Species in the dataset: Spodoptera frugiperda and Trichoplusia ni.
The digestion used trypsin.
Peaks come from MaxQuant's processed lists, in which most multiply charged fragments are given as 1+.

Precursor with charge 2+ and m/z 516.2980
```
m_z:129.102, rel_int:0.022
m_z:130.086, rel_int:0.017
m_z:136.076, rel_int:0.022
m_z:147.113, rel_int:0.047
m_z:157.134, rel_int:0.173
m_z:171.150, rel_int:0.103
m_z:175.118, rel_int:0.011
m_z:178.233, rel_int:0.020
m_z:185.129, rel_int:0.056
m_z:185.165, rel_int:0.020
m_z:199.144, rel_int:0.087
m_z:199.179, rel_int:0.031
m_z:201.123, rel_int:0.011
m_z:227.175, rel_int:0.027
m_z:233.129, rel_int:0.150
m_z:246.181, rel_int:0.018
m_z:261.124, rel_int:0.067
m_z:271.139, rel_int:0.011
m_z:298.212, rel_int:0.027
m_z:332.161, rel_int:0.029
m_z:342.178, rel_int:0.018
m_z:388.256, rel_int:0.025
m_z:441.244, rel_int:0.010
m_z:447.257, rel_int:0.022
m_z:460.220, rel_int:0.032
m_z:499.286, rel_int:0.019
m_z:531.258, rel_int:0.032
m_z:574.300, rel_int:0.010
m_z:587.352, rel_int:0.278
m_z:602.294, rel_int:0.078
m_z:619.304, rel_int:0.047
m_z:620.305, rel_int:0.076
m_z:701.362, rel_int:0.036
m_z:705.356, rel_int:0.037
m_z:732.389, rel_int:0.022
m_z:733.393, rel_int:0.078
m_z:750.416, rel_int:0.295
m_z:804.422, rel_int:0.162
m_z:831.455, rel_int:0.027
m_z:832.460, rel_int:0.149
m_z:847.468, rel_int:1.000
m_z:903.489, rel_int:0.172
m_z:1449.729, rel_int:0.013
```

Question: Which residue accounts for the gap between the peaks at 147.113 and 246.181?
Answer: Measured gap 99.068 versus residue mass 99.068: a match to valine (V).

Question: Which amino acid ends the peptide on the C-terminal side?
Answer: K = lysine.

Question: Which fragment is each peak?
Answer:
- y1, 147.11
- y2, 246.18
- y4, 388.26
- y6, 587.35
- y7, 750.42
- y8, 847.47
- b2, 185.13
- y1-H2O, 129.10
- y1-NH3, 130.09
- y5-NH3, 499.29
- y7-NH3, 733.39
- a2, 157.13
- int(PY-CO), 233.13
- int(PY), 261.12
- int(AQA), 271.14
- int(PYA), 332.16
- int(AQAA), 342.18
- int(PYAQ), 460.22
- int(PYAQA), 531.26
- int(PYAQAA), 602.29
- immonium Y, 136.08

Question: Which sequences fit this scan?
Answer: ALPYAQAAVK (0.99)

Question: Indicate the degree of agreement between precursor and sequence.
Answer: The error is +0.3 ppm, given a calculated m/z of 516.2978.

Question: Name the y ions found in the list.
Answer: y1, y2, y4, y6, y7 and y8.

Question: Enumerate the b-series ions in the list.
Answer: b2.

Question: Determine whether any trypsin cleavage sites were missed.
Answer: None.